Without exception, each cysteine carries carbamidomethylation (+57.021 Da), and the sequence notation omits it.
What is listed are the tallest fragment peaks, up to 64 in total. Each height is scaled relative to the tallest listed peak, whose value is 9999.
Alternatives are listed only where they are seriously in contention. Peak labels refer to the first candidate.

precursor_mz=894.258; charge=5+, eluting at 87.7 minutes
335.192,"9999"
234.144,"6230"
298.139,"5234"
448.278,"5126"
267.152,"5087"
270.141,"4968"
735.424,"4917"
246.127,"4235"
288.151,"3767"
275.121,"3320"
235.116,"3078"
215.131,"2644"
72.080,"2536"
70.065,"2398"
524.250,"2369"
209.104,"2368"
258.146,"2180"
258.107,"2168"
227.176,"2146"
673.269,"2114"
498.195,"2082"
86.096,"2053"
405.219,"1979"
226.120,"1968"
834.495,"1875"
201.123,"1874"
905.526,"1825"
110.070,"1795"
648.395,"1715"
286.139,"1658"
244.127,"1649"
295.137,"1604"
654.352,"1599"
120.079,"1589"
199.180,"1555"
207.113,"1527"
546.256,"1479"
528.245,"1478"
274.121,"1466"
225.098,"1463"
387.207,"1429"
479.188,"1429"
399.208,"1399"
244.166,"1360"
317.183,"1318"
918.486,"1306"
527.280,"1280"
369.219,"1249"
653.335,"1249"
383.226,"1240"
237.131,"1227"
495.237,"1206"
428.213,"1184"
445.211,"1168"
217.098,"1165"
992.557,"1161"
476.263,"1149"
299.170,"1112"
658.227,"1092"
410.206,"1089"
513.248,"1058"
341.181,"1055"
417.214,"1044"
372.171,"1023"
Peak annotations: y2 at 234.144; y3 at 335.192; y4 at 448.278; y6 at 648.395; y7 at 735.424; y8 at 834.495; y9 at 905.526; y10 at 992.557; b4 at 513.248; b5 at 673.269; y3-H2O at 317.183; b4-H2O at 495.237; SAV internal at 258.146; PAE internal at 298.139; CLL internal at 387.207; FTPA internal at 417.214; PAEF internal at 445.211; PAVHA internal at 476.263; PAEFT internal at 546.256; immonium P at 70.065; immonium V at 72.080; immonium L/I at 86.096; immonium H at 110.070; immonium F at 120.079
Interpretation: [+27.9949]-FLSHCLLVTLACHHPAEFTPAVHASLDKFFSAVSTVLTSK [uncertain]
Precursor neutral mass: 4466.254 Da

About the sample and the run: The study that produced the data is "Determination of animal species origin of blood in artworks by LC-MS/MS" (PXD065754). Recorded for this sample: extract: tryptic peptide digest. The enzyme used for digestion was trypsin. Instrument | timsTOF HT.